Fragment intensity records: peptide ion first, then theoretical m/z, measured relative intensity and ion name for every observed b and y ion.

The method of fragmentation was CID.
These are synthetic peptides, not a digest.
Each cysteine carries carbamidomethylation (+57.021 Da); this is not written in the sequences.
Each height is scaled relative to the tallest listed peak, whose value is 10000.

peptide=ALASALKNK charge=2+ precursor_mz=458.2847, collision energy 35
147.113(700) <y1+>
185.128(3899) <b2+>
256.166(1300) <b3+>
261.156(1500) <y2+>
287.190(300) <y5++>
330.706(800) <y6++>
343.198(1200) <b4+>
366.224(10000) <y7++>
385.232(600) <b8++>
389.251(1300) <y3+>
414.235(2300) <b5+>
422.766(2600) <y8++>
502.335(2200) <y4+>
527.319(900) <b6+>
573.372(2400) <y5+>
655.414(700) <b7+>
660.404(5601) <y6+>
731.441(9302) <y7+>
769.457(1300) <b8+>

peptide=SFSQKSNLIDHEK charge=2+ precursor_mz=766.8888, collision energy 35
235.108(833) <b2+>
276.155(833) <y2+>
322.140(833) <b3+>
377.708(417) <y6++>
413.214(8335) <y3+>
446.730(1250) <b8++>
450.198(833) <b4+>
478.246(417) <y8++>
503.272(417) <b9++>
528.241(5415) <y4+>
542.293(1666) <y9++>
560.785(833) <b10++>
578.293(1250) <b5+>
629.315(2500) <b11++>
641.325(5415) <y5+>
649.839(3333) <y11++>
665.325(1666) <b6+>
693.836(7085) <b12++>
723.373(4583) <y12++>
754.409(2084) <y6+>
868.452(2500) <y7+>
892.452(2500) <b8+>
955.484(10000) <y8+>
1005.536(4583) <b9+>
1083.579(2917) <y9+>
1120.563(7500) <b10+>
1257.622(2500) <b11+>
1298.670(1250) <y11+>
1386.665(833) <b12+>

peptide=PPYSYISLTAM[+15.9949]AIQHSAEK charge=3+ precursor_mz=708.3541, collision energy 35
276.155(869) <y2+>
358.176(869) <b3+>
406.717(435) <y7++>
434.225(2173) <y4+>
442.235(869) <y8++>
445.208(869) <b4+>
515.753(1738) <y9++>
551.271(2173) <y10++>
571.283(3913) <y5+>
601.795(1738) <y11++>
608.271(1738) <b5+>
658.337(435) <y12++>
699.342(10000) <y6+>
721.356(2173) <b6+>
808.388(1738) <b7+>
812.426(3044) <y7+>
839.927(1738) <y15++>
845.419(1738) <b15++>
883.463(8262) <y8+>
888.935(2173) <b16++>
921.472(1738) <b8+>
924.453(2173) <b17++>
964.975(4346) <y17++>
988.975(4782) <b18++>
1013.501(9564) <y18++>
1022.519(869) <b9+>
1030.499(2173) <y9+>
1093.556(869) <b10+>
1101.536(1304) <y10+>
1202.583(869) <y11+>
1311.629(869) <b12+>

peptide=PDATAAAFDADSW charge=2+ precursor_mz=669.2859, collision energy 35
205.097(400) <y1+>
284.124(300) <b3+>
292.129(400) <y2+>
385.172(200) <b4+>
407.156(300) <y3+>
456.209(800) <b5+>
478.193(500) <y4+>
527.246(2400) <b6+>
593.220(8198) <y5+>
598.283(4099) <b7+>
740.289(4500) <y6+>
745.352(10000) <b8+>
811.326(2800) <y7+>
860.378(900) <b9+>
882.363(1500) <y8+>
931.416(600) <b10+>
953.400(600) <y9+>
1046.443(500) <b11+>
1054.448(100) <y10+>
1133.475(1400) <b12+>

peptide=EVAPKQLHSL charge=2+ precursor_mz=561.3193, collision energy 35
219.134(909) <y2+>
229.118(909) <b2+>
300.155(1364) <b3+>
356.193(1364) <y3+>
411.745(5908) <y7++>
447.264(10000) <y8++>
452.256(5000) <b8++>
495.772(6362) <b9++>
496.798(2727) <y9++>
597.336(454) <y5+>
766.446(909) <b7+>
822.483(7729) <y7+>
893.520(2273) <y8+>
903.505(909) <b8+>

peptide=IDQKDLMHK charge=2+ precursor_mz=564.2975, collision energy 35
229.118(698) <b2+>
284.172(698) <y2+>
357.177(930) <b3+>
386.213(233) <y6++>
415.212(698) <y3+>
450.242(10000) <y7++>
485.272(465) <b4+>
491.245(2325) <b8++>
507.755(4651) <y8++>
528.296(2791) <y4+>
600.299(2325) <b5+>
643.323(3257) <y5+>
713.383(698) <b6+>
771.418(2325) <y6+>
844.423(2094) <b7+>
899.477(698) <y7+>
981.482(3489) <b8+>